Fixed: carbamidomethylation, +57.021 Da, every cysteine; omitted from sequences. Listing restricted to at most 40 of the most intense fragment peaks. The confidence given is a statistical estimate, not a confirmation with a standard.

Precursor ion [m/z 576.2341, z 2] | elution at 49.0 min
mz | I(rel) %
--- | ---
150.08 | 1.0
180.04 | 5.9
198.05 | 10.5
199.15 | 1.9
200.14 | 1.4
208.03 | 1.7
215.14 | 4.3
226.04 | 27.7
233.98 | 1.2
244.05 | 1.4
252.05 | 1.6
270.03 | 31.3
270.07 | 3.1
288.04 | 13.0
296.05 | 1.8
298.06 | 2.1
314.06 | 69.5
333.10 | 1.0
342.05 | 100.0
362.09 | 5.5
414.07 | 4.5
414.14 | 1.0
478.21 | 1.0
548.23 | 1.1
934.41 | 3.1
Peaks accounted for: y9 = 934.41, y5 = 548.23
Possible identities:
1. GCTDAVDNGDK	60%
Observed mass: 1150.454 Da

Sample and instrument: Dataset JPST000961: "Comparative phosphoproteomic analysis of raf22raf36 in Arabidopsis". Organism: Arabidopsis thaliana. Phosphopeptide-enriched protein digests from Arabidopsis plants analysed by LC-MS/MS on a TripleTOF 5600. Proteolytic enzyme: trypsin. Tandem mass spectra were obtained on TripleTOF 5600.